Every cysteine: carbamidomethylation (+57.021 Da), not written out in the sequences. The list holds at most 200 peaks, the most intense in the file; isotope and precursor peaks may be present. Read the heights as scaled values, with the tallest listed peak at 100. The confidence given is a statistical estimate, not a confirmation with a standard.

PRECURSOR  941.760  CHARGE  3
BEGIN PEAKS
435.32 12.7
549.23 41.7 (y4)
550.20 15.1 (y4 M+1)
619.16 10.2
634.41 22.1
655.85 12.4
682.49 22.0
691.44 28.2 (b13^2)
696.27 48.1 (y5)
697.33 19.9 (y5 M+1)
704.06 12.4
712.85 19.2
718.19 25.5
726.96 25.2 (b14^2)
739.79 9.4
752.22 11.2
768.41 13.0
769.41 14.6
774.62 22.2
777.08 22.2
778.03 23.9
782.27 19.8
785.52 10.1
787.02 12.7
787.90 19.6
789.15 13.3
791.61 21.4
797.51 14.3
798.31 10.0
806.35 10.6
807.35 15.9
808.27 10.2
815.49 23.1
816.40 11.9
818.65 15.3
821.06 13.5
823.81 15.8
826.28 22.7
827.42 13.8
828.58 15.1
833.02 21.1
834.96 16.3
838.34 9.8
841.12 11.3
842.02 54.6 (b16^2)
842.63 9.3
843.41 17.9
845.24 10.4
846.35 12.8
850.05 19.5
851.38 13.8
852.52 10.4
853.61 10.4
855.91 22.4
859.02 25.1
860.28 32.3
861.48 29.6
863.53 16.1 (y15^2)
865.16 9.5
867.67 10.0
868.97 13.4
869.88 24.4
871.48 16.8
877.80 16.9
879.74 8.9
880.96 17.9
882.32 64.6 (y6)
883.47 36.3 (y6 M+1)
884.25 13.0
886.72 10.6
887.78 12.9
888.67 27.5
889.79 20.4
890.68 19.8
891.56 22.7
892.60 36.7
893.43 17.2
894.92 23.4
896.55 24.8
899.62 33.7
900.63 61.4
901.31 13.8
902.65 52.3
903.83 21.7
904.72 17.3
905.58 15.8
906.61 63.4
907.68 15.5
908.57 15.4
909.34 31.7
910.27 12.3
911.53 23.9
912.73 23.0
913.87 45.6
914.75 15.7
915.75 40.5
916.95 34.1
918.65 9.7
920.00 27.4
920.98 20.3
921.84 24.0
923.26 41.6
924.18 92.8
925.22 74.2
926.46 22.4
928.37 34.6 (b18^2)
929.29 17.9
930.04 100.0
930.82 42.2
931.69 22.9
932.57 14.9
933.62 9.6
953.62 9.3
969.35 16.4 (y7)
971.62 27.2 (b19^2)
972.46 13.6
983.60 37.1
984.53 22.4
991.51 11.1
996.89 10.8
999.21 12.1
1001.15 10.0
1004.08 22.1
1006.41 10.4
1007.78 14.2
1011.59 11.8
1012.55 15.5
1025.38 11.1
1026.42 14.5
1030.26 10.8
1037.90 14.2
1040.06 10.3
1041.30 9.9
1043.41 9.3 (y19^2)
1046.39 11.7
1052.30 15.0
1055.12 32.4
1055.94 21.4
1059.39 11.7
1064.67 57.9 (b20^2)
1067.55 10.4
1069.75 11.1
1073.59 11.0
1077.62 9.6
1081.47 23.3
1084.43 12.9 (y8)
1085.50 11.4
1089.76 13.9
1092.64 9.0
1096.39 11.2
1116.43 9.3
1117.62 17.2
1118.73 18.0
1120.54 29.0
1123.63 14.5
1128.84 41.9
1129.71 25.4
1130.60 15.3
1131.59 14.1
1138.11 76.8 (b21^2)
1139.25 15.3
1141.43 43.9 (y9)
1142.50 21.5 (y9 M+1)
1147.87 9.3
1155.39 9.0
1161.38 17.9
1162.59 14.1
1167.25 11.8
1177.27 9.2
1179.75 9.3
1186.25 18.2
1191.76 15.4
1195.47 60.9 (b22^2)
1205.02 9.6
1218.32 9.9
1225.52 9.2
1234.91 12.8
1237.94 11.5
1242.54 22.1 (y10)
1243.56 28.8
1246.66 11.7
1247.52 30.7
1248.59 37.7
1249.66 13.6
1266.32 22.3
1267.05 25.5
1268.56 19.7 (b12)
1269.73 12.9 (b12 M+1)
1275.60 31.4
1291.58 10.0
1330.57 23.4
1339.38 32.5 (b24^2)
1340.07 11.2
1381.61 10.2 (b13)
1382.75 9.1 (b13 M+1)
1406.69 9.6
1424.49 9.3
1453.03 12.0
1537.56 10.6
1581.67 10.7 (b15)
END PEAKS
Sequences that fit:
  HIQDMLTGDSAVLAETGDSWFNCQK (confidence 99%)
Chemical formula: C120H183N33O42S2 | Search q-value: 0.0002 | Precursor neutral mass: 2822.258 Da

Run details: The protein sample was treated with trypsin for digestion. Precursor fragmentation: CID. MS2 resolution: low (0.5 m/z tolerance).